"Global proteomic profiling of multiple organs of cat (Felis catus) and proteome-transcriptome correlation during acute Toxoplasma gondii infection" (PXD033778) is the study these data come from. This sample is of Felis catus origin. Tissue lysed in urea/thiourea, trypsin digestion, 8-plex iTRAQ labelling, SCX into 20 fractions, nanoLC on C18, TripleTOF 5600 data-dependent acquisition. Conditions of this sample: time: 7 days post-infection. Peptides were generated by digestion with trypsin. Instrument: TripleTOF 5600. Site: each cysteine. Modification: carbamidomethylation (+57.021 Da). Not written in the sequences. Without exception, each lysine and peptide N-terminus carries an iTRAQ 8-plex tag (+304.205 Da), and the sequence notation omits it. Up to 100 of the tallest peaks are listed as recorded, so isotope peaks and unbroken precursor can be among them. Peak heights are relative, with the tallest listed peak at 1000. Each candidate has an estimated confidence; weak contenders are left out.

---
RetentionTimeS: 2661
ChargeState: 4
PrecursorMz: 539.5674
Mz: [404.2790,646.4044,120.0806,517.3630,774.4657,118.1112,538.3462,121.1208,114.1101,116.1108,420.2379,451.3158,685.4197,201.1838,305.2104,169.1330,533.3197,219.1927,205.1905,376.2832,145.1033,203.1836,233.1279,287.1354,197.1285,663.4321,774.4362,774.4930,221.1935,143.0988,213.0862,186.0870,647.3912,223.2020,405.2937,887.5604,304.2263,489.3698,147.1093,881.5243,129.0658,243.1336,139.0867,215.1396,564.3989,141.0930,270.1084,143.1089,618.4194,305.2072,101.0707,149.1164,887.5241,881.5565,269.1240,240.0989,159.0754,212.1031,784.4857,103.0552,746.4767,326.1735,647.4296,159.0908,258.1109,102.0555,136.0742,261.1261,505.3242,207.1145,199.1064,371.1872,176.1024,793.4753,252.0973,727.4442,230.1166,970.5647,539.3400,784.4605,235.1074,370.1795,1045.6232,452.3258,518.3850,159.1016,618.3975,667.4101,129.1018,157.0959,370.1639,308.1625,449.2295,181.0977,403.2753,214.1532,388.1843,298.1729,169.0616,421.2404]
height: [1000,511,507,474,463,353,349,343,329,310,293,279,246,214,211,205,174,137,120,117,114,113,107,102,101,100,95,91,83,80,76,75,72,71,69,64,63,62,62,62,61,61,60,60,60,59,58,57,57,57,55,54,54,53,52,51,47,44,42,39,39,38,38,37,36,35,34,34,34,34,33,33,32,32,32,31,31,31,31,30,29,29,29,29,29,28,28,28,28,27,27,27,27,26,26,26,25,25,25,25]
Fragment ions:
mz,ion
101.0707,immonium Q
102.0555,immonium E
114.1101,tag reporter
116.1108,tag reporter
118.1112,tag reporter
121.1208,tag reporter
269.1240,int TGQ-H2O
287.1354,int TGQ
305.2104,intact tag
376.2832,a1
388.1843,int TGQT
404.2790,b1
451.3158,y1
489.3698,a2
517.3630,b2
618.4194,a3
646.4044,b3
667.4101,y3-H2O
685.4197,y3
774.4657,b4
784.4857,y4
881.5243,y5
887.5604,b5
1045.6232,b7
Putative IDs:
  VLEQLTGQTPVFSK - 0.99
Monoisotopic mass: 2154.2510 Da | Mass error: -4.9 ppm | Matched intensity: 50% | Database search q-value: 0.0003 | Observed mass: 2154.240 Da | Residues whose order the peaks leave open: T6-G7, Q8-T9, F12-S13